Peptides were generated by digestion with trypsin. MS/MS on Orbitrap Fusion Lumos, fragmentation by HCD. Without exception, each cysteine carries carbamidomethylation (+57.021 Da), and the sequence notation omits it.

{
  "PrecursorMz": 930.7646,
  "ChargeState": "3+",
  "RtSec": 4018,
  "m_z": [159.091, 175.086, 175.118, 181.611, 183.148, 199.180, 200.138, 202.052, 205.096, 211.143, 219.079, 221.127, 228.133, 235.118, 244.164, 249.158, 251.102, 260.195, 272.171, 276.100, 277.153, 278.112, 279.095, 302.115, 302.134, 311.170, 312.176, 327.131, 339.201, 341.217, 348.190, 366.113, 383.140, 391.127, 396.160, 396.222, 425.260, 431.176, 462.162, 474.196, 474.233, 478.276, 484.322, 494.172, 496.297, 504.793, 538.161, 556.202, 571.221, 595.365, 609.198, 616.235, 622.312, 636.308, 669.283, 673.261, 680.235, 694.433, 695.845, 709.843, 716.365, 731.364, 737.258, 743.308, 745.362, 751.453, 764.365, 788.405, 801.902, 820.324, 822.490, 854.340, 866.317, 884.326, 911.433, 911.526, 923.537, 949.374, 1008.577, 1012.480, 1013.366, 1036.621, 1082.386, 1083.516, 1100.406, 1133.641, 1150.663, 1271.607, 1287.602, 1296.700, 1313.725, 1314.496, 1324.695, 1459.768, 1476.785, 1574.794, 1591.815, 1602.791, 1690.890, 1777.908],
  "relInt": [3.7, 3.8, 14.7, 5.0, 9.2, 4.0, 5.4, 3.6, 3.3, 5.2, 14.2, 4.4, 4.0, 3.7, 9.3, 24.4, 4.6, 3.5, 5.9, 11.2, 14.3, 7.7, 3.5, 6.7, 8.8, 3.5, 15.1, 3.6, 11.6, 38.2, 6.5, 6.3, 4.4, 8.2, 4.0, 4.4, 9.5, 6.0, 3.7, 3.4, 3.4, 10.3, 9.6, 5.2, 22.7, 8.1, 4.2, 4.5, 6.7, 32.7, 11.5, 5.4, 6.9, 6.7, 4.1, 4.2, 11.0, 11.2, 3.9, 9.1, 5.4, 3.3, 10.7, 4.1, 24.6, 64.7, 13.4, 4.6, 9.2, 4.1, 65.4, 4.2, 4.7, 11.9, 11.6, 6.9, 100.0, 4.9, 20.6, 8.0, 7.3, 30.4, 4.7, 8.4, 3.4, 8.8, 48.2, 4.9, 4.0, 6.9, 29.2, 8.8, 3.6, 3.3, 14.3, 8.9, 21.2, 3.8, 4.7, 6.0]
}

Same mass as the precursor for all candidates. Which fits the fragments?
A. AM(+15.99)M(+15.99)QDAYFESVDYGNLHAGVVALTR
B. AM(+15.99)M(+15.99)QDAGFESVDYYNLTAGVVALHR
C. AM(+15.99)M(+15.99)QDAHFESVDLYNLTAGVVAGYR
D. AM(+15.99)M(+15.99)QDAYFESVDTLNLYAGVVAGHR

B: AM(+15.99)M(+15.99)QDAGFESVDYYNLTAGVVALHR.

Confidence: confident
Ions assigned:
175.118  y_1
200.138  int NL-CO
205.096  int GF
219.079  b_2
228.133  int NL
251.102  int DY-CO
276.100  int M(+15.99)Q
278.112  int YN
279.095  int DY
302.115  b_3-CH4SO
302.134  int SVD
312.176  y_2
327.131  int YY
366.113  b_3
391.127  int M(+15.99)QD
425.260  y_3
431.176  int ESVD
462.162  int M(+15.99)QDA
494.172  b_4
496.297  y_4
538.161  int M(+15.99)M(+15.99)QD
556.202  int DYYN
595.365  y_5
609.198  b_5
616.235  b_6-CH4SO
673.261  b_7-CH4SO
680.235  b_6
694.433  y_6
737.258  b_7
751.453  y_7
820.324  b_8-CH4SO
822.490  y_8
866.317  b_8-H2O
884.326  b_8
923.537  y_9
949.374  b_9-CH4SO
1013.366  b_9
1036.621  y_10
1082.386  b_10-H2O
1100.406  b_10
1133.641  y_11-NH3
1150.663  y_11
1296.700  y_12-NH3
1313.725  y_12
1314.496  b_12
1459.768  y_13-NH3
1476.785  y_13
1574.794  y_14-NH3
1591.815  y_14
1690.890  y_15
1777.908  y_16